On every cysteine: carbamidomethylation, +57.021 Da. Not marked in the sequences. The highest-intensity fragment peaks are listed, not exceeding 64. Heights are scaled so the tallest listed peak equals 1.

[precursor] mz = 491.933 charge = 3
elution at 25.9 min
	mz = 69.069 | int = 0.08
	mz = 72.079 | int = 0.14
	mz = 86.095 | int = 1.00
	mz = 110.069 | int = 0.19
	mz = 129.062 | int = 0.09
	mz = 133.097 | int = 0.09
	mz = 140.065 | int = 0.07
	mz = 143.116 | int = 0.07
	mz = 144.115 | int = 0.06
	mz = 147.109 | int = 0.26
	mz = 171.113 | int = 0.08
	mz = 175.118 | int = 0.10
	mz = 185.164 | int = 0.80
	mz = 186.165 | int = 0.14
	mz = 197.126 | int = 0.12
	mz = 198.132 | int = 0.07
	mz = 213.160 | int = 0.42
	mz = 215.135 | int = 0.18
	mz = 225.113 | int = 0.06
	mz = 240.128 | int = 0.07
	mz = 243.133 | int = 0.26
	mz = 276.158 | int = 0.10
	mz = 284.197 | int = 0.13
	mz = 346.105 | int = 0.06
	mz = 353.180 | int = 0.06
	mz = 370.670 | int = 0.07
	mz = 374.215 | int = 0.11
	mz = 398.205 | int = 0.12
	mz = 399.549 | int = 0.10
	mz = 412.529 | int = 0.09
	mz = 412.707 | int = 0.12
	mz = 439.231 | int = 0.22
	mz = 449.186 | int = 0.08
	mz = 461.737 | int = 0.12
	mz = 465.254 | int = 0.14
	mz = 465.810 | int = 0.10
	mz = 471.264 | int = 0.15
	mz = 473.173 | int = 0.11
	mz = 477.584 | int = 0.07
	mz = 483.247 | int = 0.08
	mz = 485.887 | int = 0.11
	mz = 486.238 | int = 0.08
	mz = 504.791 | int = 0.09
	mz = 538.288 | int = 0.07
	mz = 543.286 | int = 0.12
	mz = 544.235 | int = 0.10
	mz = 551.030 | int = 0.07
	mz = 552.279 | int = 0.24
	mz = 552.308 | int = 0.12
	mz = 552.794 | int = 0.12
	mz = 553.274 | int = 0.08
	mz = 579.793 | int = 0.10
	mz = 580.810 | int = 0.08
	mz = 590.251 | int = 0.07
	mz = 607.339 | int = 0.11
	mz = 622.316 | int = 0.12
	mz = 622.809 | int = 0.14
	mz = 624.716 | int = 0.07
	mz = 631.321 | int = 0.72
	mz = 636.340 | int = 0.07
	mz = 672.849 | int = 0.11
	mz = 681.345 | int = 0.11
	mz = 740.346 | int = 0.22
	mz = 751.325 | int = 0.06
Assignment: LVSAHASQQIYTR, probability 90%
Modified residues: none
Formula: C64H104N20O20
Calculated mass: 1472.7736 Da
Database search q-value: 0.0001
From protein: 40S ribosomal protein S25 (L484_008757, W9SFQ2)
Location: 145-157
Observed mass: 1472.777 Da
Order not fixed by the main ion series: L1-V2, S3-A4, H5-Q9, Y11-T12
Ion assignments:
ion	m/z
imm(V)	72.08
imm(L/I)	86.10
imm(H)	110.07
y1	175.12
a2	185.16
b2	213.16
y3	439.23
b9 2+	461.74
y9-H2O 2+	543.29
y9 2+	552.28
y4	552.31
y11-H2O 2+	622.32
y11-NH3 2+	622.81
y11 2+	631.32

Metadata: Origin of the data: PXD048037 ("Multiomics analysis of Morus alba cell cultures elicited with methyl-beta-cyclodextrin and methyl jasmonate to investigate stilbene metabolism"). Sample: Morus alba. The sample: material: suspension culture cells; extract: total protein, phenol extraction, tryptic digest. Digested with trypsin. Peptides were fragmented with CID and the spectra were recorded on 6550 iFunnel Q-TOF LC/MS.